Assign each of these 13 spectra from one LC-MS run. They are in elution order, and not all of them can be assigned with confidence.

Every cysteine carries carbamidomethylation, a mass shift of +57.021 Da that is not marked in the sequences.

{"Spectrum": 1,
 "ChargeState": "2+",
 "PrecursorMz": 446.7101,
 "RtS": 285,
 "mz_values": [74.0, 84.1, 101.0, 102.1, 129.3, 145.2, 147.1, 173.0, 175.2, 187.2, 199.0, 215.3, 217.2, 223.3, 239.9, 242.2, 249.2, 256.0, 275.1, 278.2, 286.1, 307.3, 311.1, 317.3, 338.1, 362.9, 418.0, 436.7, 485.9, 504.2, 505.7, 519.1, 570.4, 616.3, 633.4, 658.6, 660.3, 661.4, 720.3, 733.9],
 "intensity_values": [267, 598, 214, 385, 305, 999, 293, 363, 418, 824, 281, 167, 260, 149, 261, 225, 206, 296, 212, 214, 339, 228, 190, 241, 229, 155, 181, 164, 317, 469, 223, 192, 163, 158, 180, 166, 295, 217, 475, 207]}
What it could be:
1. TASENSQR (high)
Calculated mass: 891.4046 Da
Assignments:
* 175.2 = y1
* 504.2 = y4
* 633.4 = y5
* 317.3 = y5++
* 720.3 = y6
* 173.0 = b2
* 616.3 = y5-NH3
* 242.2 = b3-H2O
* 74.0 = a1
* 145.2 = a2

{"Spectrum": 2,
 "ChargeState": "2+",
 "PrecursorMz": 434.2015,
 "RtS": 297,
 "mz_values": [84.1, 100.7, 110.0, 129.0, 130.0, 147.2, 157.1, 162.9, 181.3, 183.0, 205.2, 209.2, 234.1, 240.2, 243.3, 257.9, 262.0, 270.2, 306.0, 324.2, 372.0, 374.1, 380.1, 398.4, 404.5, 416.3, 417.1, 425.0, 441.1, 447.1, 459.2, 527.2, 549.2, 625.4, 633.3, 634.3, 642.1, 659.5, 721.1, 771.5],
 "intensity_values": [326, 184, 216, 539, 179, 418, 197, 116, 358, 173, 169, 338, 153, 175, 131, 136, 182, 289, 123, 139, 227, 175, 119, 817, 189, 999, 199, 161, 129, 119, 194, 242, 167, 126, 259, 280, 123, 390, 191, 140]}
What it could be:
1. AHDQPGDK (high)
Calculated mass: 866.3882 Da
Assignments:
* 147.2 = y1
* 262.0 = y2
* 416.3 = y4
* 659.5 = y6
* 209.2 = b2
* 324.2 = b3
* 549.2 = b5
* 721.1 = b7
* 129.0 = y1-H2O
* 527.2 = y5-NH3
* 181.3 = a2
* 110.0 = imm. H
* 417.1 = y4 isotope

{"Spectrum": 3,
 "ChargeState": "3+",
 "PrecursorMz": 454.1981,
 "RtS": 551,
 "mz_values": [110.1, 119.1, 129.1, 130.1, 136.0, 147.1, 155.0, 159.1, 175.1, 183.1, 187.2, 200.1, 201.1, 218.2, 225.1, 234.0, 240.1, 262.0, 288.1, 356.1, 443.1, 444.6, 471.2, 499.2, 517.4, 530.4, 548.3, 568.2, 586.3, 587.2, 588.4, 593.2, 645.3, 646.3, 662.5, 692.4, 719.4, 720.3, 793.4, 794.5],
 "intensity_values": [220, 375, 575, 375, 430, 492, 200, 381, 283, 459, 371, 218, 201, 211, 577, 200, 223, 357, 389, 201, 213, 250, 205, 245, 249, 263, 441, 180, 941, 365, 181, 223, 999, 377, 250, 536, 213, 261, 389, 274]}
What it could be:
1. SHMDDLNSENAK (high)
Calculated mass: 1359.5725 Da
Assignments:
* 147.1 = y1
* 218.2 = y2
* 548.3 = y5
* 662.5 = y6
* 225.1 = b2
* 356.1 = b3
* 471.2 = b4
* 586.3 = b5
* 129.1 = y1-H2O
* 200.1 = y2-H2O
* 568.2 = b5-H2O
* 110.1 = imm. H
* 587.2 = b5 isotope

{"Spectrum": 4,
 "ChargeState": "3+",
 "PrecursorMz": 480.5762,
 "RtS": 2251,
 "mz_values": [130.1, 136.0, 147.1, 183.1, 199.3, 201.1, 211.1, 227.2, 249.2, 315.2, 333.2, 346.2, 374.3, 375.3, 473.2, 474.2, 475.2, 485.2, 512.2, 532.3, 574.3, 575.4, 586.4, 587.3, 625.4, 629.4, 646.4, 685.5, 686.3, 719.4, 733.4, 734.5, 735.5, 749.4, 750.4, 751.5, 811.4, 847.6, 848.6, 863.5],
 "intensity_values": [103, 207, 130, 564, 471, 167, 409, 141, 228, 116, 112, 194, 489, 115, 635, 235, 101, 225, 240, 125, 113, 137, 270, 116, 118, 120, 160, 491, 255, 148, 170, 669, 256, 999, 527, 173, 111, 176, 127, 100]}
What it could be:
1. RSPGNLEGPWGGGR (high)
Calculated mass: 1438.7066 Da
Assignments:
* 346.2 = y4
* 532.3 = y5
* 629.4 = y6
* 315.2 = y6++
* 512.2 = b5
* 625.4 = b6
* 811.4 = b8

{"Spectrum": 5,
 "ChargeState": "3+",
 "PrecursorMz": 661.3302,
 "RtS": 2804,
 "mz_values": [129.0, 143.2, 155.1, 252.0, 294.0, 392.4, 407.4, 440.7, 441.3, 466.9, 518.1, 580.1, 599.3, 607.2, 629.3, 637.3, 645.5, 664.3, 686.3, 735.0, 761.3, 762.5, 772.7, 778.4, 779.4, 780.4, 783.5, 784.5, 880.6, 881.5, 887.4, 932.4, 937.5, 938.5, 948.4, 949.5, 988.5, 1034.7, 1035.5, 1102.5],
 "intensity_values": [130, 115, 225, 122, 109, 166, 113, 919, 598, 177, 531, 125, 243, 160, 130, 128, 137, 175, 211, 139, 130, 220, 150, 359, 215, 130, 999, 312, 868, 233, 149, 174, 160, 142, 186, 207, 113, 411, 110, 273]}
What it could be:
1. GLPGPPGSNGNPGPPGPSGSPGK (fairly high)
Calculated mass: 1980.9654 Da
Assignments:
* 629.3 = y7
* 686.3 = y8
* 783.5 = y9
* 392.4 = y9++
* 880.6 = y10
* 440.7 = y10++
* 937.5 = y11
* 1034.7 = y12
* 518.1 = y12++
* 948.4 = b11
* 1102.5 = b13
* 143.2 = a2
* 784.5 = y9 isotope
* 881.5 = y10 isotope
* 1035.5 = y12 isotope

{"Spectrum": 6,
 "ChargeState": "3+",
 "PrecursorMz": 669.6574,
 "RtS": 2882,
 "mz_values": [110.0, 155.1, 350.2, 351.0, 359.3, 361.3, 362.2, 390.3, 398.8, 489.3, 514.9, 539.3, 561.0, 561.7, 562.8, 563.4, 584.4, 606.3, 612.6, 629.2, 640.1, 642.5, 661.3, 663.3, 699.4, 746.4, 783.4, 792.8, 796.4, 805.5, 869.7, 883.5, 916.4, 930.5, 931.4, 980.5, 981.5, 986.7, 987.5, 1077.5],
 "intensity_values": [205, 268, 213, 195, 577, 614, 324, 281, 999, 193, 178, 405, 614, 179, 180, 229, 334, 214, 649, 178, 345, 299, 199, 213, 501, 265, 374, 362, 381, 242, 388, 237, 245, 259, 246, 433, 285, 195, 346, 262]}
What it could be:
1. SPPGPPGAGPDPPSPPGADPSR (fairly high)
Calculated mass: 2005.9494 Da
Assignments:
* 359.3 = y3
* 699.4 = y7
* 350.2 = y7++
* 796.4 = y8
* 398.8 = y8++
* 883.5 = y9
* 980.5 = y10
* 1077.5 = y11
* 539.3 = y11++
* 661.3 = b8
* 930.5 = b11
* 562.8 = b13++
* 606.3 = b14++
* 584.4 = y6-H2O
* 981.5 = y10 isotope

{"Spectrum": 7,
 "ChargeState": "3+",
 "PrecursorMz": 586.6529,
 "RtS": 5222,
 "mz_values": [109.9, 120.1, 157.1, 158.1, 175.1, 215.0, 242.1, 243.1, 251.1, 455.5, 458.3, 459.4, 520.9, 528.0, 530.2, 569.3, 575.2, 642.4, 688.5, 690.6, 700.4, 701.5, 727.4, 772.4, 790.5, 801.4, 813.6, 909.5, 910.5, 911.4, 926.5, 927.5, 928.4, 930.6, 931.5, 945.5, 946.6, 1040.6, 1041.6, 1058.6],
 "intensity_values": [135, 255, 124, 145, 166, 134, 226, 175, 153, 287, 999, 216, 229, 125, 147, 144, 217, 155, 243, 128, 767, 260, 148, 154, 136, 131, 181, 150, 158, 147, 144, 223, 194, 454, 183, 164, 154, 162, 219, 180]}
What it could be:
1. IHYLDTTTLIEPVSR (fairly high)
Calculated mass: 1756.9359 Da
Assignments:
* 175.1 = y1
* 458.3 = y4
* 700.4 = y6
* 813.6 = y7
* 251.1 = b2
* 642.4 = b5
* 945.5 = b8
* 1058.6 = b9
* 530.2 = b9++
* 157.1 = y1-H2O
* 158.1 = y1-NH3
* 569.3 = y5-H2O
* 927.5 = b8-H2O
* 1040.6 = b9-H2O
* 520.9 = b9-H2O++
* 690.6 = b12-H2O++
* 459.4 = y4 isotope
* 701.5 = y6 isotope

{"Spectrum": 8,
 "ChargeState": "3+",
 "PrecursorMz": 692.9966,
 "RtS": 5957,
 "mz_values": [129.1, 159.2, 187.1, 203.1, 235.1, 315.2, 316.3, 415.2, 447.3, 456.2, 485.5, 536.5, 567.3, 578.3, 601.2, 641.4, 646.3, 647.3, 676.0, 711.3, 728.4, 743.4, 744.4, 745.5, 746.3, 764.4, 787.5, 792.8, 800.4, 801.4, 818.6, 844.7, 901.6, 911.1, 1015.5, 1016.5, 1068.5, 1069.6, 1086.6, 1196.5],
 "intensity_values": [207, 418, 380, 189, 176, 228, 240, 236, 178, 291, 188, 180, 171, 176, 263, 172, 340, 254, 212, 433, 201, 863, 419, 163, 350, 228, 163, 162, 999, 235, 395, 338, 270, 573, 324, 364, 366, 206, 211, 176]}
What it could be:
1. VSLDMMSVQANTGPPWESK (high)
Calculated mass: 2075.9656 Da
Assignments:
* 646.3 = y5
* 743.4 = y6
* 800.4 = y7
* 901.6 = y8
* 1015.5 = y9
* 1086.6 = y10
* 187.1 = b2
* 415.2 = b4
* 764.4 = b7
* 129.1 = y1-H2O
* 746.3 = b7-H2O
* 159.2 = imm. W
* 744.4 = y6 isotope
* 801.4 = y7 isotope

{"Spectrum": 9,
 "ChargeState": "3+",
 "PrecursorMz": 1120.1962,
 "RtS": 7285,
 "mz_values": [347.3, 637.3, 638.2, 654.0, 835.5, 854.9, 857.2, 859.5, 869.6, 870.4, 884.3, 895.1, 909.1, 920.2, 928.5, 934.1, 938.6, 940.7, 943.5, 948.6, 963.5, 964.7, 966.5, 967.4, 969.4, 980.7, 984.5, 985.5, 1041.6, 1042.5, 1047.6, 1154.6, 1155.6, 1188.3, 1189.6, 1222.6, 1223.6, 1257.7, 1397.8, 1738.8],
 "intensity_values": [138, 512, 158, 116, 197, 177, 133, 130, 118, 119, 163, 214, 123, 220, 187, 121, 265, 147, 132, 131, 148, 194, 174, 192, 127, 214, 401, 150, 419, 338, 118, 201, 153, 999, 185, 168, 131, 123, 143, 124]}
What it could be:
1. AFFGTMDTLPPPTEDPMINEIGQFQSFAEK (low)
Assignments:
* 347.3 = y3
* 1041.6 = y9
* 1154.6 = y10
* 1397.8 = y12
* 1738.8 = y15
* 870.4 = y15++
* 859.5 = b16++
* 637.3 = b6-H2O
* 1257.7 = b12-H2O
* 966.5 = b9-H2O or y8-H2O
* 984.5 = y8 or b9
* 1188.3 = y21++ or b22++
* 638.2 = b6-H2O isotope
* 1155.6 = y10 isotope

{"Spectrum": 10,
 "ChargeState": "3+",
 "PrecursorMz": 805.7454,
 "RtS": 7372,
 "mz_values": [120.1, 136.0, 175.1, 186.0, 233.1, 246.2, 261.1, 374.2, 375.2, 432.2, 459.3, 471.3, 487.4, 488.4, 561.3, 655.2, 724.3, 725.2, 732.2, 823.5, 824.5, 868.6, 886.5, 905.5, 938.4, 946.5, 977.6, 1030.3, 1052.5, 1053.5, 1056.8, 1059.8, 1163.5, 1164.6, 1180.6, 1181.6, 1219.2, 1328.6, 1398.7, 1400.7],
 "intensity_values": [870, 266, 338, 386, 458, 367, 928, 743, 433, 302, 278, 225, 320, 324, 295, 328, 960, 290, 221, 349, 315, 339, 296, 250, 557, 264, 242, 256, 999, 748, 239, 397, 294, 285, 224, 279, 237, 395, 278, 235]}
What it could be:
1. LFLIIANTMAFQNDVYEWAR (high)
Calculated mass: 2414.2093 Da
Assignments:
* 175.1 = y1
* 246.2 = y2
* 432.2 = y3
* 561.3 = y4
* 724.3 = y5
* 823.5 = y6
* 938.4 = y7
* 1052.5 = y8
* 1180.6 = y9
* 1398.7 = y11
* 261.1 = b2
* 374.2 = b3
* 487.4 = b4
* 886.5 = b8
* 1163.5 = y9-NH3
* 233.1 = a2
* 459.3 = a4
* 120.1 = imm. F
* 136.0 = imm. Y
* 725.2 = y5 isotope
* 1053.5 = y8 isotope

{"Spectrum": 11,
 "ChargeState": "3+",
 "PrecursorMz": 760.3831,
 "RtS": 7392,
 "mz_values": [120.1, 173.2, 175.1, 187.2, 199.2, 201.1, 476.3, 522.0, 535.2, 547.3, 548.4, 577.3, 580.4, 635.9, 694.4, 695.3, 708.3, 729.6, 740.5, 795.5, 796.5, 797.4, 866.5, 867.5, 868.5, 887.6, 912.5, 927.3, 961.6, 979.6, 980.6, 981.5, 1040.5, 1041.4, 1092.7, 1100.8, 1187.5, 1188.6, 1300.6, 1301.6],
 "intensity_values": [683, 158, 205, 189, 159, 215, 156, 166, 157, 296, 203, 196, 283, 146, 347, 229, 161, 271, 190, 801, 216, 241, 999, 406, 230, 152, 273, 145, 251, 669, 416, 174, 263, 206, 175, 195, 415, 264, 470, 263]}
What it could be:
1. AEAMSGHIDQFLIATFMQLR (high)
Calculated mass: 2278.1238 Da
Assignments:
* 175.1 = y1
* 547.3 = y4
* 694.4 = y5
* 795.5 = y6
* 866.5 = y7
* 979.6 = y8
* 1092.7 = y9
* 201.1 = b2
* 797.4 = b8
* 912.5 = b9
* 1187.5 = b11
* 1300.6 = b12
* 961.6 = y8-H2O
* 173.2 = a2
* 120.1 = imm. F
* 796.5 = y6 isotope
* 867.5 = y7 isotope
* 980.6 = y8 isotope
* 1188.6 = b11 isotope
* 1301.6 = b12 isotope

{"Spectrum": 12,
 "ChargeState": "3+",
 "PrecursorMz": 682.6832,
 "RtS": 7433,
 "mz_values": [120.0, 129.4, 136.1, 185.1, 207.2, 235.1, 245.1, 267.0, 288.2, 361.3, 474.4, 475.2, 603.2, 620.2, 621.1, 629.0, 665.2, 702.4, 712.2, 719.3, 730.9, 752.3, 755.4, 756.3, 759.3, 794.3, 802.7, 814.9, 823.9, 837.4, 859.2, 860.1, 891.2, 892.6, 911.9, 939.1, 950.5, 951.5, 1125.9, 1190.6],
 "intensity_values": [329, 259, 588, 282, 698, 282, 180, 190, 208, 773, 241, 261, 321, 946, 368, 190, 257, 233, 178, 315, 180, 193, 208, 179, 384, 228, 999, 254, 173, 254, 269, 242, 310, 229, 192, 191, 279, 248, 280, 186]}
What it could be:
1. ETVISGMGELHLEIYAQR (fairly high)
Calculated mass: 2045.0252 Da
Assignments:
* 892.6 = y7
* 665.2 = y11++
* 759.3 = y13++
* 802.7 = y14++
* 859.2 = y15++
* 755.4 = b14++
* 136.1 = imm. Y

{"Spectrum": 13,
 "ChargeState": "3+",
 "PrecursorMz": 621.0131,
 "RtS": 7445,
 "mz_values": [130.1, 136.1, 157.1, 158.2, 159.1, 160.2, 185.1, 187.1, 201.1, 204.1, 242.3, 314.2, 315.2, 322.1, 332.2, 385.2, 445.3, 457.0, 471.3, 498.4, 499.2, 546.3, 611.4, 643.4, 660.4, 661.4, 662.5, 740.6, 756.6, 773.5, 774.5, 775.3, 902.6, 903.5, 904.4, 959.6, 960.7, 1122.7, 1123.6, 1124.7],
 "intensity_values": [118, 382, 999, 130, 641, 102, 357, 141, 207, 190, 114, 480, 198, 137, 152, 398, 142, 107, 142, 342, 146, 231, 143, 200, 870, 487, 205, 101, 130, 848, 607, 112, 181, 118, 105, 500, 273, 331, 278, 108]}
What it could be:
1. AIEALLQYWINTLQGK (high)
Calculated mass: 1860.0145 Da
Assignments:
* 204.1 = y2
* 332.2 = y3
* 445.3 = y4
* 546.3 = y5
* 660.4 = y6
* 773.5 = y7
* 959.6 = y8
* 1122.7 = y9
* 185.1 = b2
* 314.2 = b3
* 385.2 = b4
* 498.4 = b5
* 611.4 = b6
* 902.6 = b8
* 130.1 = y1-NH3
* 187.1 = y2-NH3
* 643.4 = y6-NH3
* 471.3 = y8-H2O++
* 157.1 = a2
* 136.1 = imm. Y
* 159.1 = imm. W
* 499.2 = b5 isotope
* 661.4 = y6 isotope
* 903.5 = b8 isotope
* 960.7 = y8 isotope
* 1123.6 = y9 isotope

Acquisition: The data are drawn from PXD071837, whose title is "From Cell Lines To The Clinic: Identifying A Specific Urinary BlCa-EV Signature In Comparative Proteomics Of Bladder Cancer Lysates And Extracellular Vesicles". Derived from Homo sapiens. Cleavage enzyme: trypsin. Instrument: Orbitrap Eclipse; fragmentation: HCD. Fragments were measured at unit resolution, so match them within 0.5 m/z.